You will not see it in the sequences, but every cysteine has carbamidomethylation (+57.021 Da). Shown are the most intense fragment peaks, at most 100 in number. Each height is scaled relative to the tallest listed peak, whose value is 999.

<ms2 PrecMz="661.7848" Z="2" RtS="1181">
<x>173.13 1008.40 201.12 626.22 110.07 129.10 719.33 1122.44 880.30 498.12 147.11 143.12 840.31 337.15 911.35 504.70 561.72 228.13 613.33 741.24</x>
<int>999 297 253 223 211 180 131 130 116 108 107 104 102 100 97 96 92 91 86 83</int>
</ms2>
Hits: {"SINPAVDHCCK and a sodium ion in place of a proton (+21.982 Da), position not fixed by the fragments": "90%"}
Interpreted peaks:
110.07 → imm(H)
129.10 → y1-H2O
147.11 → y1
173.13 → a2
201.12 → b2
228.13 → internal-IN
504.70 → y8++
561.72 → y9++
719.33 → b7
741.24 → y5
840.31 → y6
911.35 → y7
1008.40 → y8
1122.44 → y9

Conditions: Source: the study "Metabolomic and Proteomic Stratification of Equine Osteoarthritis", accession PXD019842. Organism of origin: Equus caballus. Recorded for this sample: material: synovial fluid; extract: native (no depletion). Digestion protease: trypsin. Mass spectrometer: Q Exactive.